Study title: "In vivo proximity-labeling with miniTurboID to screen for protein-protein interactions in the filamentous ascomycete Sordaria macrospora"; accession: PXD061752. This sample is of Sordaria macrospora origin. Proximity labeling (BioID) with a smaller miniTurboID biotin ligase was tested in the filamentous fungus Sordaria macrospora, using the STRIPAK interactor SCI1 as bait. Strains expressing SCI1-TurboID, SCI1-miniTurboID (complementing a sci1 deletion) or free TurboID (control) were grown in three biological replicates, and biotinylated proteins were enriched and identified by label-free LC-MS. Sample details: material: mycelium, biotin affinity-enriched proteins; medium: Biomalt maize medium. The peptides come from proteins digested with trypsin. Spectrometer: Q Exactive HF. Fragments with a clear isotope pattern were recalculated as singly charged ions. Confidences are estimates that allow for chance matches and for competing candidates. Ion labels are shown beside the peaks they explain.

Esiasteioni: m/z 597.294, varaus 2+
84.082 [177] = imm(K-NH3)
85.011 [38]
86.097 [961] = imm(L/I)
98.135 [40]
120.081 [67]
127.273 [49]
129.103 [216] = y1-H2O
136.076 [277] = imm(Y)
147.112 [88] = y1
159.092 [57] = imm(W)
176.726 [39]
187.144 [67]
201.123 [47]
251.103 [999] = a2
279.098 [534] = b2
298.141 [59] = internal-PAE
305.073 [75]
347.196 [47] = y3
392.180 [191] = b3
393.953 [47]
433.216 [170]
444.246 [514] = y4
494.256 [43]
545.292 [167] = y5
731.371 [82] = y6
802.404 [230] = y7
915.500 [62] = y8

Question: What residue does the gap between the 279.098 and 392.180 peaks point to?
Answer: The difference is 113.082, which corresponds to leucine or isoleucine (L/I), residue mass 113.084.

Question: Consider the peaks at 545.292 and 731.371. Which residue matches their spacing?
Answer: The residue matching the gap of 186.079 is tryptophan (W), residue mass 186.079.

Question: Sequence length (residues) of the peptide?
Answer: A total of 10 residues.

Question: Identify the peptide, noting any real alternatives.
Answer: DYLAWTPAEK [almost certain]

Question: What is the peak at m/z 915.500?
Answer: The m/z 915.500 peak is y8, meaning the last 8 residues (LAWTPAEK), charge 1+.

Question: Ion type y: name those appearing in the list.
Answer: y1, y3, y4, y5, y6, y7 and y8.

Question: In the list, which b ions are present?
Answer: b2 and b3.